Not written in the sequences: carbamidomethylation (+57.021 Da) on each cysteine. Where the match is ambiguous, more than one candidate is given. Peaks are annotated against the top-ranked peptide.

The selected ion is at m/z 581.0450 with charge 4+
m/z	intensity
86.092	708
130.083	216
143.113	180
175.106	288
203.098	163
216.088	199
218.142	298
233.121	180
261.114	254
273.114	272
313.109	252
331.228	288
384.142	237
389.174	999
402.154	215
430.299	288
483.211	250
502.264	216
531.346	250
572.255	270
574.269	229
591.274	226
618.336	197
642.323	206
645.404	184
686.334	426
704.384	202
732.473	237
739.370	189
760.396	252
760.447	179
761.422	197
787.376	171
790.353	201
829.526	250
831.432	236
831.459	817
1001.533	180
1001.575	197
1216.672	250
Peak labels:
- y(3), 331.23
- y(4), 430.30
- y(5), 531.35
- y(6), 645.40
- y(8), 831.46
- y(10), 1001.58
- y(12), 1216.67
- b(5), 591.27
- a(2), 175.11
- PYQI internal, 502.26
Proposed peptide: TTPYQIACGISQGLADNTVIAK
Probability correct: 0.90
Theoretical neutral mass: 2320.1733 Da
Precursor error: -9.6 ppm
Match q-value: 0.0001
From protein: Threonine--tRNA ligase 1, cytoplasmic (TARS1, P26639)
Protein positions: 100-121
Order not fixed by the main ion series: T1-Q5, I6-I10, S11-Q12, G13-L14, A15-D16, I20-K22

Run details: The sample was obtained from Homo sapiens. Sample details: strain: 201B7 (induced pluripotent stem cell line); material: cells. The digest was prepared with trypsin. The mass spectrometer used for acquisition was TripleTOF 5600.